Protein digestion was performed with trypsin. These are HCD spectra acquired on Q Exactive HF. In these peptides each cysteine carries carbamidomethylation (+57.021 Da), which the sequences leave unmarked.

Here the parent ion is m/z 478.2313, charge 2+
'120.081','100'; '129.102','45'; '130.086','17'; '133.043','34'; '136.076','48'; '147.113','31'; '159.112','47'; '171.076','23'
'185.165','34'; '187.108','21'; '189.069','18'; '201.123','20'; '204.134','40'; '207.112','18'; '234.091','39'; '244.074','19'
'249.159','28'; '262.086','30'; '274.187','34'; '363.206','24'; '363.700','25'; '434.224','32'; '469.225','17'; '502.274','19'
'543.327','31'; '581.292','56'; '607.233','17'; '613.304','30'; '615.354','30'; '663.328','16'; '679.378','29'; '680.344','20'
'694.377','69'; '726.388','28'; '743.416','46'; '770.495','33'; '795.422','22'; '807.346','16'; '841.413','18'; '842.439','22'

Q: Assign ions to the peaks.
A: 120.081: imm. F, 694.377: y6, 581.292: y5, 129.102: y1-H2O, 204.134: y2, 234.091: a2, 133.043: a1, 434.224: y4, 147.113: y1, 262.086: b2, 795.422: y7, 187.108: y2-NH3, 244.074: b2-H2O, 469.225: prec-H2O²⁺, 130.086: y1-NH3

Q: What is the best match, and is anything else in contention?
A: CTLFTEGK, probability 99%

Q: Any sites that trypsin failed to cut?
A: Zero missed sites.